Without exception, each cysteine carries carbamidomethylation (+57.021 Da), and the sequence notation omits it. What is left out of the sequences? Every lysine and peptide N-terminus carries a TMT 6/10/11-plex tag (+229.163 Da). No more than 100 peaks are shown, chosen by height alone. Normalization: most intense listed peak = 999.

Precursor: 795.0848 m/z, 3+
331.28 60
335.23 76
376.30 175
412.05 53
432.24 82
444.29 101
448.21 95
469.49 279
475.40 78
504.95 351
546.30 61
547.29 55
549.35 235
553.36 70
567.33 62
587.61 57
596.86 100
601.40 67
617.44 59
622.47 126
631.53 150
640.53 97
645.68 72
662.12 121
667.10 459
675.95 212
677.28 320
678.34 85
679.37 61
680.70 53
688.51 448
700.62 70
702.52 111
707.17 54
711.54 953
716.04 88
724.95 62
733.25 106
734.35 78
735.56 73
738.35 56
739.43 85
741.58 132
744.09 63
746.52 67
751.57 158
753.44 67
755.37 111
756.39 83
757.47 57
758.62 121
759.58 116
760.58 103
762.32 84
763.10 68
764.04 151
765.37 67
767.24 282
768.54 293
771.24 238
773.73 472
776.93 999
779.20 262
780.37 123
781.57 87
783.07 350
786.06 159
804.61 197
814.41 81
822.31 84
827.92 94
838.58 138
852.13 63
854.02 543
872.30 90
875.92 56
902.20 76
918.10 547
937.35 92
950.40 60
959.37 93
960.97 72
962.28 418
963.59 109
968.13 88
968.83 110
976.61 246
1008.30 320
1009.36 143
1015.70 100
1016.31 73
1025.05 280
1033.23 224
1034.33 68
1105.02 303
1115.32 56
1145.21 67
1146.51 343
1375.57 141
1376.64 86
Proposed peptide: SHLLAADAPSSAAWVQTLCR, 0.99
Precursor mass error: +0.4 ppm | Matched intensity: 43% | Bond coverage: 14 of 19 | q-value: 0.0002 | From protein: Docking protein 1 (DOK1, Q99704) | Protein positions: 97-116 | Taxon: Homo sapiens | Measured neutral mass: 2382.233 Da
Interpreted peaks: 335.23 (y2); 448.21 (y3); 677.28 (y5); 962.28 (y7); 1033.23 (y8); 1375.57 (y12); 688.51 (y12++); 567.33 (b3); 376.30 (b5++); 822.31 (b6); 937.35 (b7); 469.49 (b7++); 1008.30 (b8); 504.95 (b8++); 640.53 (b11++); 675.95 (b12++); 711.54 (b13++); 804.61 (b14++); 854.02 (b15++); 918.10 (b16++); 968.83 (b17++); 1105.02 (b19++); 733.25 (b5-H2O); 549.35 (y4 or b3-H2O); 1025.05 (b18++ or y19-H2O++); 678.34 (y5 isotope); 1009.36 (b8 isotope); 1034.33 (y8 isotope); 1376.64 (y12 isotope)

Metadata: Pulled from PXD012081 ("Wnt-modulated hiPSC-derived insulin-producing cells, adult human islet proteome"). Organism: Homo sapiens. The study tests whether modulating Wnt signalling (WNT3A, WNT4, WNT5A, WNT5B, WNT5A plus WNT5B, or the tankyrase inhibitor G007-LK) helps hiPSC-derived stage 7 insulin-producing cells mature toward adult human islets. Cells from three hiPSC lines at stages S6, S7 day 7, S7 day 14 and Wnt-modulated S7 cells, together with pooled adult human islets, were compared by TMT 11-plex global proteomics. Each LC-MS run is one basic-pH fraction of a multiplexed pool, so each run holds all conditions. Recorded for this sample: run type: fraction series; material: hiPSC-derived pancreatic endocrine cells and adult pancreatic islets (mixed in TMT pool); extract: basic pH reversed-phase peptide fraction. Enzyme: trypsin. The fragmentation method was CID, and the measurements were made on Orbitrap Fusion. Fragments were measured at unit resolution, so match them within 0.5 m/z.